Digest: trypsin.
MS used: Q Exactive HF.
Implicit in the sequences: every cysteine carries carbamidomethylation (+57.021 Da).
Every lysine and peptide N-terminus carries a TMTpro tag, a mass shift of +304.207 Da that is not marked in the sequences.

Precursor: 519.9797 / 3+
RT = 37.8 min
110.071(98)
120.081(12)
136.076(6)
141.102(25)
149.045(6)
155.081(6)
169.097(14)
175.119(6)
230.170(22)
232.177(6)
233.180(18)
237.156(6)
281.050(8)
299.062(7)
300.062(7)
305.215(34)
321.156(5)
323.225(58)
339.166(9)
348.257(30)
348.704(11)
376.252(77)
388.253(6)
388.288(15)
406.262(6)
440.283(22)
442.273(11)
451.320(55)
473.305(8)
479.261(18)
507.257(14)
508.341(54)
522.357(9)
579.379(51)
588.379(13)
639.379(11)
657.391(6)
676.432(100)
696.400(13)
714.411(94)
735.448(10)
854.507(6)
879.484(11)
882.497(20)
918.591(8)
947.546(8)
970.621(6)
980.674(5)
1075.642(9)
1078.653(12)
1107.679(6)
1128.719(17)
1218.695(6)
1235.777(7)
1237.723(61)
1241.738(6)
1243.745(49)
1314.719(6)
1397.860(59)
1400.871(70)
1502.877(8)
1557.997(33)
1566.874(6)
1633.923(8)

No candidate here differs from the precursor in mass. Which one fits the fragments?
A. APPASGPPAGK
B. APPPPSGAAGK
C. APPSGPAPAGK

APPSGPAPAGK, choice C.

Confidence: 0.99
Assigned peaks: 305.215 (cleaved tag), 339.166 (internal PPSG), 348.257 (a1), 376.252 (b1), 451.320 (y1), 473.305 (b2), 507.257 (internal PPSGPA), 508.341 (y2), 579.379 (y3), 639.379 (b4-18), 657.391 (b4), 676.432 (y4), 696.400 (b5-18), 714.411 (b5), 854.507 (a7), 882.497 (b7)